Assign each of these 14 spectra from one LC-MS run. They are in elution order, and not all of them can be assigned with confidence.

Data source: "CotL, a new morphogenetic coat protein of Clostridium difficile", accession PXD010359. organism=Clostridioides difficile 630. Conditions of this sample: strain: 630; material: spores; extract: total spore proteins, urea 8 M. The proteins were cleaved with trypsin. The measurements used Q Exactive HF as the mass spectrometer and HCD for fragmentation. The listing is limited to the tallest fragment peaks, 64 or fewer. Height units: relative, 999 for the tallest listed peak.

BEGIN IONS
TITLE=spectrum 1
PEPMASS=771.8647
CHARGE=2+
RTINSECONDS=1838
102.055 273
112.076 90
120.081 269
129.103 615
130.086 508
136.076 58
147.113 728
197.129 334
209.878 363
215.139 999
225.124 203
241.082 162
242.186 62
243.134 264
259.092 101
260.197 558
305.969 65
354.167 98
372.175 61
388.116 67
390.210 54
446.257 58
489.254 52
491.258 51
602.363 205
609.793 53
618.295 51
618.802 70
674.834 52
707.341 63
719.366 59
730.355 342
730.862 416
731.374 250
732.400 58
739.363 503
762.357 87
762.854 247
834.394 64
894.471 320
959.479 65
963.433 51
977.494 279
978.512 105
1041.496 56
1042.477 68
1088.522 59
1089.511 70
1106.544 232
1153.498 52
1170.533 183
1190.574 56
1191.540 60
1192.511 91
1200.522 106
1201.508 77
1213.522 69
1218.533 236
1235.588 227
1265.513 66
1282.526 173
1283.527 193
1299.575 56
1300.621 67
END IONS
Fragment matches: y1 at 147.113 | y2 at 260.197 | y4 at 446.257 | y5 at 602.363 | y7 at 894.471 | y8 at 1041.496 | y9 at 1170.533 | y10 at 1299.575 | b2 at 243.134 | b3 at 372.175 | b9 at 1153.498 | b10 at 1282.526 | y1-H2O at 129.103 | y1-NH3 at 130.086 | y2-H2O at 242.186 | y9-CH4SO at 1106.544 | y10-CH4SO at 1235.588 | b2-H2O at 225.124 | b3-H2O at 354.167 | b10-CH4SO at 1218.533 | b10-NH3 at 1265.513 | a1 at 102.055 | a2 at 215.139 | prec-CH4SO^2+ at 739.363 | prec-H2O^2+ at 762.357 | prec-NH3^2+ at 762.854 | internal EE-H2O at 241.082 | internal EE at 259.092 | immonium Y at 136.076 | b10 13C at 1283.527
Peptide matches: {"ELEEM(ox)YERGEIK via the M+1 peak": "very strong"}
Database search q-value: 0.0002
Protein: Phosphate butyryltransferase (ptb, Q18CK4)

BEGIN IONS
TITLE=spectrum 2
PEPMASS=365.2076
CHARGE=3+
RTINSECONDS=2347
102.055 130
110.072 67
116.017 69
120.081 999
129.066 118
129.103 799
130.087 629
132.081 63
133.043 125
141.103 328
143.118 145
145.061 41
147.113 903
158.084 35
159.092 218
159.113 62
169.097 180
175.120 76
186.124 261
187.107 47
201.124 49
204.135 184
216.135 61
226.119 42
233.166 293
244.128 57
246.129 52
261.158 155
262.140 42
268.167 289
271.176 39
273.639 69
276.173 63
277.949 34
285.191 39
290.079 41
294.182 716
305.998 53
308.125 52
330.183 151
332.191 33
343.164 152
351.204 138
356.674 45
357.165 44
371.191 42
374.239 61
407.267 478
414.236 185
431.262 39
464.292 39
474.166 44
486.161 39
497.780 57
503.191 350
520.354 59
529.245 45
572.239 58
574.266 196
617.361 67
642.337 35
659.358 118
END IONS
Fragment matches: y1 at 147.113 | y2 at 294.182 | y3 at 407.267 | y3^2+ at 204.135 | y4 at 520.354 | y7^2+ at 497.780 | b2 at 285.191 | b3 at 414.236 | b4 at 574.266 | y1-H2O at 129.103 | y1-NH3 at 130.087 | y2-H2O at 276.173 | b2-NH3 at 268.167 | internal EC(cam) at 290.079 | immonium E at 102.055 | immonium F at 120.081 | immonium C(cam) at 133.043
Peptide matches: {"VK(cam)EC(cam)ILFK": "very weak", "(cam)-VKEC(cam)ILFK": "very weak"}
The peaks do not settle the modification site.

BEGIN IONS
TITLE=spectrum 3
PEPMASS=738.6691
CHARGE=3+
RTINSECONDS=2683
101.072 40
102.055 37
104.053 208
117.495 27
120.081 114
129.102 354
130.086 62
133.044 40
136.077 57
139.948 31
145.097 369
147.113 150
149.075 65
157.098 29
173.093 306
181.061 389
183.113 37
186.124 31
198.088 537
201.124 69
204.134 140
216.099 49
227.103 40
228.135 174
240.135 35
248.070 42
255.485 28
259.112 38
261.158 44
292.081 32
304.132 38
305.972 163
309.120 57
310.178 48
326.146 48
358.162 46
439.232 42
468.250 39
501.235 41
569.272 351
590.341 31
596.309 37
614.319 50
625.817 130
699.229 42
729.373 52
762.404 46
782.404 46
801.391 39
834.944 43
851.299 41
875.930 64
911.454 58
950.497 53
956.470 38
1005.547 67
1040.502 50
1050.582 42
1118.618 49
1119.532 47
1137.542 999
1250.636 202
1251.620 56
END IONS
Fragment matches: y1 at 147.113 | y2 at 310.178 | y4 at 468.250 | y6 at 782.404 | y7 at 911.454 | y8 at 1040.502 | y9 at 1137.542 | y9^2+ at 569.272 | y10 at 1250.636 | y10^2+ at 625.817 | y16^2+ at 875.930 | b2 at 173.093 | b3 at 304.132 | b9 at 851.299 | y1-H2O at 129.102 | y1-NH3 at 130.086 | y9-H2O at 1119.532 | a2 at 145.097 | internal PE at 227.103 | internal GGI at 228.135 | internal C(cam)S at 248.070 | internal MC(cam) at 292.081 | immonium E at 102.055 | immonium M at 104.053 | immonium C(cam) at 133.044 | immonium Y at 136.077
Peptide matches: {"TAMC(cam)SGEGGILPEEK(cam)EASYK": "weak", "TAMC(cam)SGEGGILPEEKE(cam)ASYK": "very weak"}
The peaks do not settle the modification site.

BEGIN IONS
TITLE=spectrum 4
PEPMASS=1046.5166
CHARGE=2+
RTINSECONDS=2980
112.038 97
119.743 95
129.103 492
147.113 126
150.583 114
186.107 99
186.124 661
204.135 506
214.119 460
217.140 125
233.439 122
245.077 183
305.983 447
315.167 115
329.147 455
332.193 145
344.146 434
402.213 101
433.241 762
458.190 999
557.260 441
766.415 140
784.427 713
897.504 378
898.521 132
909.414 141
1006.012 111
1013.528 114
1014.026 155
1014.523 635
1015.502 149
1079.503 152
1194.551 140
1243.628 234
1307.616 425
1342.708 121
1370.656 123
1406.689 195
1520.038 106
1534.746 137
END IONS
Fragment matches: y1 at 147.113 | y2 at 204.135 | y3 at 332.193 | y4 at 433.241 | y9 at 1079.503 | y10 at 1194.551 | y11 at 1307.616 | y12 at 1406.689 | b2 at 214.119 | b3 at 329.147 | b4 at 458.190 | b5 at 557.260 | b7 at 784.427 | b8 at 897.504 | y1-H2O at 129.103 | y3-NH3 at 315.167 | y9-CH4SO at 1015.502 | y11-CH4SO at 1243.628 | b7-H2O at 766.415 | a2 at 186.124 | prec-CH4SO^2+ at 1014.026 | internal DE at 245.077 | internal VDE at 344.146 | prec-CH4SO^2+ 13C at 1014.523
Peptide matches: {"NVDEVKVIDEQM(ox)EITQGK via the M+1 peak": "very strong"}
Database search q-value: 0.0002
Protein: Peptidase, M16 family (CD630_26610, Q182Z5)

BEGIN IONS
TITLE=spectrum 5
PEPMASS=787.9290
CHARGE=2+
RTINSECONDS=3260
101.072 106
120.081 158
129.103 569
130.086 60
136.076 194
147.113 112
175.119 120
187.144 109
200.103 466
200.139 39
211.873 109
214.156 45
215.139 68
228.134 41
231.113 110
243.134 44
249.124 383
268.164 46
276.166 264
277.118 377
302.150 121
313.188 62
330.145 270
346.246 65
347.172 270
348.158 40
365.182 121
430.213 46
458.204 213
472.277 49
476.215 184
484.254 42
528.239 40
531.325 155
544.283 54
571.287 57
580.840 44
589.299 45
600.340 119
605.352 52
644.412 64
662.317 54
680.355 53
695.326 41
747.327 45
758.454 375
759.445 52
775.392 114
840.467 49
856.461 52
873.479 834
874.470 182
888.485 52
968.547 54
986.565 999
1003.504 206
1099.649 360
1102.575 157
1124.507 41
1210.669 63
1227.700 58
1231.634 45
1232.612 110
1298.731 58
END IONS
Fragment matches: y1 at 147.113 | y3 at 346.246 | y5 at 531.325 | y6 at 644.412 | y7 at 758.454 | y8 at 873.479 | y9 at 986.565 | y10 at 1099.649 | y11 at 1227.700 | y12 at 1298.731 | b2 at 277.118 | b3 at 348.158 | b4 at 476.215 | b5 at 589.299 | y1-H2O at 129.103 | y1-NH3 at 130.086 | y8-NH3 at 856.461 | y11-NH3 at 1210.669 | b3-H2O at 330.145 | b4-H2O at 458.204 | b5-H2O at 571.287 | a2 at 249.124 | internal AQ at 200.103 | internal AK at 200.139 | internal NI at 228.134 | internal AQI at 313.188 | internal FAQ at 347.172 | immonium Q at 101.072 | immonium F at 120.081
Peptide matches: {"EFAQILN(deam)NINAAKK": "strong", "EFAQILNN(deam)INAAKK": "very weak"}
The peaks do not settle the modification site.
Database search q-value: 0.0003
Protein: Large ribosomal subunit protein uL4 (rplD, Q18CF9)

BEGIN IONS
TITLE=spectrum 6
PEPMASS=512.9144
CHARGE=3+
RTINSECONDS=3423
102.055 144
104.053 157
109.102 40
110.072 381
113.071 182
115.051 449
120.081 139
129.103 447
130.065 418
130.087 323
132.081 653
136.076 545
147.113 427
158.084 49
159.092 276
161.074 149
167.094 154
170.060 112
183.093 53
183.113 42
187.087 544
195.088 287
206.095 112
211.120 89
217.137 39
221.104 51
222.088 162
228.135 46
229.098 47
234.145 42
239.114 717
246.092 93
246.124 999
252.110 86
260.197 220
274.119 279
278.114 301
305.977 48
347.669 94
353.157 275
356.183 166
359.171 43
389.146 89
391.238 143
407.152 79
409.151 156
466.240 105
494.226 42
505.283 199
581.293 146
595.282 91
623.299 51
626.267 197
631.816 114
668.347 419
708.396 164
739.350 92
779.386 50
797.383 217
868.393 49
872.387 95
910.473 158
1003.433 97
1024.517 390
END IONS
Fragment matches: y1 at 147.113 | y2 at 260.197 | y3 at 391.238 | y4 at 505.283 | y5 at 668.347 | y6 at 797.383 | y7 at 910.473 | y8 at 1024.517 | y9^2+ at 581.293 | y10^2+ at 631.816 | b2 at 274.119 | b5 at 626.267 | b6 at 739.350 | b7 at 868.393 | y1-H2O at 129.103 | y1-NH3 at 130.087 | y6-H2O at 779.386 | y10-NH3^2+ at 623.299 | a2 at 246.124 | internal TH-CO at 211.120 | internal TH-H2O at 221.104 | internal NL at 228.135 | internal TH at 239.114 | internal NM at 246.092 | internal HN at 252.110 | internal YN at 278.114 | internal THN at 353.157 | internal THNL at 466.240 | immonium E at 102.055 | immonium M at 104.053 | immonium H at 110.072 | immonium Y at 136.076 | immonium W at 159.092
Peptide matches: {"SWTHNLEYNMLK via the M+1 peak": "very strong"}
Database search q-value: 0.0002
Protein: ATP-binding protein (CD630_14170, Q18BT6)

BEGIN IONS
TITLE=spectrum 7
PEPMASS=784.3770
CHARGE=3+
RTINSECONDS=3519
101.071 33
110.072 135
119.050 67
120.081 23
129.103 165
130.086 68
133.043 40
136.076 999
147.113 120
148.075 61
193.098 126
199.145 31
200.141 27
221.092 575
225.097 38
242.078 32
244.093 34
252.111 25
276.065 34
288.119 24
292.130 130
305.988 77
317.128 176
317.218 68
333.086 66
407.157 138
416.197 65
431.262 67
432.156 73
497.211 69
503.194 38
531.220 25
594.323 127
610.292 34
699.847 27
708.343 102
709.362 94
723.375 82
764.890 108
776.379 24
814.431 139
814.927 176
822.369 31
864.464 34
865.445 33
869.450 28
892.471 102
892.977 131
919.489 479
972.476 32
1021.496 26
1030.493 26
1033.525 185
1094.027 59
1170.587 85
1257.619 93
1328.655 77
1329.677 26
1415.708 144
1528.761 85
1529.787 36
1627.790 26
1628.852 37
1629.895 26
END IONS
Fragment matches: y1 at 147.113 | y3 at 317.218 | y4 at 431.262 | y5 at 594.323 | y6 at 723.375 | y8 at 919.489 | y9 at 1033.525 | y10 at 1170.587 | y11 at 1257.619 | y12 at 1328.655 | y13 at 1415.708 | y13^2+ at 708.343 | y14 at 1528.761 | y14^2+ at 764.890 | y15^2+ at 814.431 | y17^2+ at 892.471 | y18^2+ at 972.476 | y21^2+ at 1094.027 | b2 at 221.092 | b3 at 292.130 | b4 at 407.157 | y1-H2O at 129.103 | y1-NH3 at 130.086 | y13-NH3^2+ at 699.847 | y19-NH3^2+ at 1021.496 | a2 at 193.098 | internal VV at 199.145 | internal SH at 225.097 | internal GAD at 244.093 | internal HN at 252.111 | internal DC(cam) at 276.065 | internal C(cam)GV at 317.128 | internal DC(cam)G at 333.086 | internal C(cam)GVV at 416.197 | internal DC(cam)GV at 432.156 | immonium H at 110.072 | immonium C(cam) at 133.043 | immonium Y at 136.076 | y15^2+ 13C at 814.927 | y17^2+ 13C at 892.977
Peptide matches: {"YGADC(cam)GVVISASHNPVEYNGIK via the M+1 peak": "very strong"}
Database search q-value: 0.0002
Protein: Phosphoglucosamine mutase (glmM, Q18CL0)

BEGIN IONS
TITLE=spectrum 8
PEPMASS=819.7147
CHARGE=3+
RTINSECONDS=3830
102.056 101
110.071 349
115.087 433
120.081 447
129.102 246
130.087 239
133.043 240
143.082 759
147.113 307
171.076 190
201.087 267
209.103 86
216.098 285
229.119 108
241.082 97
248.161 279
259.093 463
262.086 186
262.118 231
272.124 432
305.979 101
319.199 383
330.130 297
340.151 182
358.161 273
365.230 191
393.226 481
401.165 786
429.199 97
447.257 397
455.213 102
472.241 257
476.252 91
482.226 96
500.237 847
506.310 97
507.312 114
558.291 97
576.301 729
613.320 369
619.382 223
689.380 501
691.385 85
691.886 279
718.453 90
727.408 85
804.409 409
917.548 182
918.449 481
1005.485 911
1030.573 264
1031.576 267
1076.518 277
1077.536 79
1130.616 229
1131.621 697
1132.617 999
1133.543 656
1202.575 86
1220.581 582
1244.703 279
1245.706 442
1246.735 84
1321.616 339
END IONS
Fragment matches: y1 at 147.113 | y2 at 248.161 | y3 at 319.199 | y4 at 447.257 | y5 at 576.301 | y6 at 689.380 | y7 at 804.409 | y8 at 918.449 | y9 at 1005.485 | y10 at 1076.518 | y11 at 1133.543 | y12 at 1220.581 | y13 at 1321.616 | b2 at 143.082 | b3 at 272.124 | b4 at 401.165 | b5 at 500.237 | b6 at 613.320 | y1-H2O at 129.102 | y1-NH3 at 130.087 | y5-H2O at 558.291 | y12-H2O at 1202.575 | b5-H2O at 482.226 | a2 at 115.087 | a5 at 472.241 | internal AE at 201.087 | internal NT at 216.098 | internal EV at 229.119 | internal EE-H2O at 241.082 | internal EE at 259.093 | internal TC(cam) at 262.086 | internal FN at 262.118 | internal AEE at 330.130 | internal EEV-H2O at 340.151 | internal EEV at 358.161 | internal AEEV at 429.199 | internal IFNT at 476.252 | immonium E at 102.056 | immonium F at 120.081 | immonium C(cam) at 133.043
Peptide matches: {"AAEEVIFNTC(cam)TSGASNDIEQATK via the M+1 peak": "very strong"}
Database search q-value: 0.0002
Protein: ATP-dependent zinc metalloprotease FtsH (ftsH1, Q187D7)

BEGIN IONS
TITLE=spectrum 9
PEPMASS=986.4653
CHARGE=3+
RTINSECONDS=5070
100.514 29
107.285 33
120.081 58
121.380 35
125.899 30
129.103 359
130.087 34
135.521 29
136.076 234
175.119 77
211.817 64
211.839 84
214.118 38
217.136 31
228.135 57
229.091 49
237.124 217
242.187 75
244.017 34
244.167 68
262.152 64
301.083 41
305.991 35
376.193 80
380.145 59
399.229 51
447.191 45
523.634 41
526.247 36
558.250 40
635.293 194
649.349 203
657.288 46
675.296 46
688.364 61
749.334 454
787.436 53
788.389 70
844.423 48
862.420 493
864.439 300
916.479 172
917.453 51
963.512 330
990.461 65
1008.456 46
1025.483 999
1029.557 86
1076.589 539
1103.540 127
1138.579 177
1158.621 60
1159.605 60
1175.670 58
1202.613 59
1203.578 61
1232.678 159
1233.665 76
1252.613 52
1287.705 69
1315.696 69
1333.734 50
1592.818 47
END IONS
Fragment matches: y1 at 175.119 | y2 at 262.152 | y3 at 376.193 | y5 at 635.293 | y6 at 749.334 | y7 at 862.420 | y8 at 1025.483 | y9 at 1138.579 | y10 at 1252.613 | b2 at 242.187 | b6 at 688.364 | b7 at 787.436 | b8 at 916.479 | b9 at 1029.557 | y8-NH3 at 1008.456 | internal VN at 214.118 | internal NI at 228.135 | internal PDSF at 447.191 | internal PDSFVE at 675.296 | immonium F at 120.081 | immonium Y at 136.076
Peptide matches: {"KLPDSFVEIETDSEN(deam)NIYINC(cam)VNSR": "moderate", "KLPDSFVEIETDSENNIYINC(cam)VNSR via the M+1 peak": "very weak"}
Deamidation and a 13C precursor both add about 1 Da.
Protein: Beta sliding clamp (dnaN, Q18C88)

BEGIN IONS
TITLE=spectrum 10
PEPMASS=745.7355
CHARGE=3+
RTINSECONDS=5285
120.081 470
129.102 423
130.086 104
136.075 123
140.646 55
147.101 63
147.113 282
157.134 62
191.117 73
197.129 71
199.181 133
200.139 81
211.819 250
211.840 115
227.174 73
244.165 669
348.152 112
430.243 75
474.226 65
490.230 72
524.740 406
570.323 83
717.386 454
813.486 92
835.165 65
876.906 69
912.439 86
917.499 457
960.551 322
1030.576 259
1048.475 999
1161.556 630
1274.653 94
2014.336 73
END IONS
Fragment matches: y1 at 147.113 | y2 at 244.165 | y7 at 813.486 | y8 at 960.551 | b10 at 1048.475 | b10^2+ at 524.740 | b11 at 1161.556 | b12 at 1274.653 | y1-H2O at 129.102 | y1-NH3 at 130.086 | internal VP at 197.129 | internal LI-CO at 199.181 | internal LI at 227.174 | internal FENV at 490.230 | immonium F at 120.081
Peptide matches: {"MGIRGTETSDLIFENVKVPK via the M+1 peak": "strong"}
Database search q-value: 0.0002
Protein: Acyl-CoA dehydrogenase, short-chain specific (acdB, Q188I5)

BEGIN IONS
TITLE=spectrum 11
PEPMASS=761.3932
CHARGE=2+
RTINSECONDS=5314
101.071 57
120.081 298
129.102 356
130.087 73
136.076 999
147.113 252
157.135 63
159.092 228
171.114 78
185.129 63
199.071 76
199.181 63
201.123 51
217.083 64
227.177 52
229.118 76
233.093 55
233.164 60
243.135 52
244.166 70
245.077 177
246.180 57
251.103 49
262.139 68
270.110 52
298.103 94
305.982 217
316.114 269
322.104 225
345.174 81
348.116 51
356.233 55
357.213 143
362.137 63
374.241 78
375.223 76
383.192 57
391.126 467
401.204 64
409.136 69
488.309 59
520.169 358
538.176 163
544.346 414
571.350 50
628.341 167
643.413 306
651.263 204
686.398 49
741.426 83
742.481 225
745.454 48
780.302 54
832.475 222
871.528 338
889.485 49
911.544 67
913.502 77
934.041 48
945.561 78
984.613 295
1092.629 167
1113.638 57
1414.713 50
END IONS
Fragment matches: y1 at 147.113 | y2 at 246.180 | y3 at 374.241 | y5 at 544.346 | y6 at 643.413 | y7 at 742.481 | y8 at 871.528 | y9 at 984.613 | y10 at 1113.638 | b2 at 322.104 | b3 at 409.136 | b4 at 538.176 | b5 at 651.263 | b6 at 780.302 | y1-H2O at 129.102 | y1-NH3 at 130.087 | y3-H2O at 356.233 | y3-NH3 at 357.213 | b3-H2O at 391.126 | b4-H2O at 520.169 | internal GL at 171.114 | internal SE-H2O at 199.071 | internal EV-CO at 201.123 | internal SE at 217.083 | internal EV at 229.118 | internal YS-H2O at 233.093 | internal EI at 243.135 | internal YS at 251.103 | immonium Q at 101.071 | immonium Y at 136.076
Peptide matches: {"(carb)-DYSEIEVVGLQVK": "strong"}
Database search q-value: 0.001
Protein: Ion-translocating oxidoreductase complex subunit C (rnfC, Q18AZ5)

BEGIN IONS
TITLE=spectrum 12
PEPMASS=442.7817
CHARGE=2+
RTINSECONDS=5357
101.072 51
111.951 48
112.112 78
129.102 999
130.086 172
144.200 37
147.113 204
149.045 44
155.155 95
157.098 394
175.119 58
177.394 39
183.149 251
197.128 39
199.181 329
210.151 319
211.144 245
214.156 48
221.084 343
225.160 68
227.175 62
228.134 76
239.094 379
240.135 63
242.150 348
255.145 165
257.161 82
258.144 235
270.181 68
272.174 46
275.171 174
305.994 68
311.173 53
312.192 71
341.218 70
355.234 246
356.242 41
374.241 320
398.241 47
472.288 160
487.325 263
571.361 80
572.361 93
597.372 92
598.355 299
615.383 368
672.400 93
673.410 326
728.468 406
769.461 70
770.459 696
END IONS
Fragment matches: y1 at 147.113 | y2 at 275.171 | y3 at 374.241 | y4 at 487.325 | y5 at 615.383 | y6 at 728.468 | b1 at 157.098 | b2 at 270.181 | b3 at 398.241 | y1-NH3 at 130.086 | y2-H2O at 257.161 | y2-NH3 at 258.144 | y5-NH3 at 598.355 | a1 at 129.102 | internal LQ-CO at 214.156 | internal VQ at 228.134 | internal LQ at 242.150 | internal QIV at 341.218 | internal LQI at 355.234 | immonium Q at 101.072
Peptide matches: {"(carb)-LLQIVQK": "strong"}
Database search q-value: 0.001
Protein: Cell division protein FtsZ (ftsZ, Q182X9)

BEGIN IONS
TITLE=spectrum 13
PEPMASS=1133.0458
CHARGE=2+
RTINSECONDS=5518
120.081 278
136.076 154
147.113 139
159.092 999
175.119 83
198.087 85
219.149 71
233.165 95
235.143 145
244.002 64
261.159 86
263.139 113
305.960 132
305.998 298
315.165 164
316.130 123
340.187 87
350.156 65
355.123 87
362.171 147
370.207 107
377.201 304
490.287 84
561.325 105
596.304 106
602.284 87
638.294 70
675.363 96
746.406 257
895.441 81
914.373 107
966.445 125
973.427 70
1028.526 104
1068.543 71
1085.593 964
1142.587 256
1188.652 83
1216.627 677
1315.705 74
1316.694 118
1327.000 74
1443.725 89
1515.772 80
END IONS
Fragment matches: y1 at 147.113 | y3 at 377.201 | y4 at 490.287 | y5 at 561.325 | y6 at 675.363 | y7 at 746.406 | y10 at 1085.593 | y11 at 1216.627 | y12 at 1315.705 | b2 at 263.139 | a2 at 235.143 | internal WE at 316.130 | internal PEI at 340.187 | internal IANA at 370.207 | internal PEIANA at 596.304 | immonium Y at 136.076 | immonium W at 159.092
Peptide matches: {"VYWEDGAQVMPEIANAITEK via the M+1 peak": "weak", "VYWEDGAQ(deam)VMPEIANAITEK": "weak"}
Deamidation and a 13C precursor both add about 1 Da.
Protein: Phosphoglucomutase (pgm, Q186D0)

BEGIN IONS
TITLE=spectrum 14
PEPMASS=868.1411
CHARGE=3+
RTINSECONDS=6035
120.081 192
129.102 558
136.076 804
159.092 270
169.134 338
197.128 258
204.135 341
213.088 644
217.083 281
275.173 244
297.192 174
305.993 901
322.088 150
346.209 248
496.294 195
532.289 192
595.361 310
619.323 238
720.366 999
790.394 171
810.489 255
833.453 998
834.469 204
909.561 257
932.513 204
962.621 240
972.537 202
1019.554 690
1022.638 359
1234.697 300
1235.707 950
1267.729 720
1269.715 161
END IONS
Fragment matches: y2 at 204.135 | y3 at 275.173 | y4 at 346.209 | y5 at 532.289 | y6 at 619.323 | y7 at 720.366 | y8 at 833.453 | y9 at 932.513 | y10 at 1019.554 | y16^2+ at 790.394 | b7 at 810.489 | b8 at 909.561 | b9 at 1022.638 | y1-H2O at 129.102 | b3-H2O at 297.192 | internal VP-CO at 169.134 | internal VP at 197.128 | internal PD at 213.088 | internal PVWL at 496.294 | internal PVWLV at 595.361 | immonium Y at 136.076 | immonium W at 159.092
Peptide matches: {"SKVPVWLVIPDAGGYSVLTSWAAGK via the M+1 peak": "very strong"}
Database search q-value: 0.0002
Protein: Bifunctional carbon monoxide dehydrogenase/acetyl-CoA synthase, delta subunit (CD630_07260, Q189S0)